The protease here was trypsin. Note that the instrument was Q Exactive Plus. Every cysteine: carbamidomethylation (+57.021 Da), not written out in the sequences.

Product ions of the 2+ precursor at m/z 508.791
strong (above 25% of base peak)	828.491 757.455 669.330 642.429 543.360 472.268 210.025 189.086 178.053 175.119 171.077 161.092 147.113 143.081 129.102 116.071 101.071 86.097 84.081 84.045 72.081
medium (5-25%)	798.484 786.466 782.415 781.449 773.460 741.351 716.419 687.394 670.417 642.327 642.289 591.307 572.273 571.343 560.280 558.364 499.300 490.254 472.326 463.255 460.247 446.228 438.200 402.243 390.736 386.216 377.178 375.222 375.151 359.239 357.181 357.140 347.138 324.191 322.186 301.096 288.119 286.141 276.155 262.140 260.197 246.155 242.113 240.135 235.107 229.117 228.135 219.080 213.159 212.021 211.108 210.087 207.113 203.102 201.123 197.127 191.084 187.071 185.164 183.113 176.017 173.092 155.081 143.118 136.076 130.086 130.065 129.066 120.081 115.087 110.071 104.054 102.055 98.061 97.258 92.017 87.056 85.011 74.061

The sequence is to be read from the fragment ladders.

The precursor, m/z 508.791 with charge state 2+, has neutral mass 1015.567 Da.

y series | from C-terminus | start H2O + H+ (19.018):
y1 175.119: +156.101 = R
y2 246.155: +71.036 = A
y3 359.239: +113.084 = L/I
y4 472.326: +113.087 = L/I
y5 543.360: +71.034 = A
y6 642.429: +99.069 = V
y7 757.455: +115.026 = D
y8 828.491: +71.036 = A
Taking the last y ion from MH+ leaves 188.08 = possibly S + T

b ladder, read from the N-terminal end, beginning with a proton (1.007):
b2 189.086: +188.079 = possibly G + M, or S + T
b ion 375.151: +186.065 = possibly W, or A + D, or E + G

That gives [gap 188.079]ADVALLAR; these steps do not settle the rest. Leu and Ile weigh the same, so both are written L.

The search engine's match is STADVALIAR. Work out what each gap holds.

ST accounts for the 188.079 gap (calc. 188.080).
Peptide mass: 1015.566 Da (calculated).

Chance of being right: 99%
What each peak is: {"y(1)": 175.119, "y(2)": 246.155, "y(3)": 359.239, "y(4)": 472.326, "y(5)": 543.360, "y(6)": 642.429, "y(7)": 757.455, "y(8)": 828.491, "b(2)": 189.086, "b(4)": 375.151, "b(2)-H2O": 171.077, "b(3)-H2O": 242.113, "b(4)-H2O": 357.140, "a(2)": 161.092, "ADV internal": 286.141, "TAD internal": 288.119, "Imm-V": 72.081, "Imm-T": 74.061, "Imm-L/I": 86.097}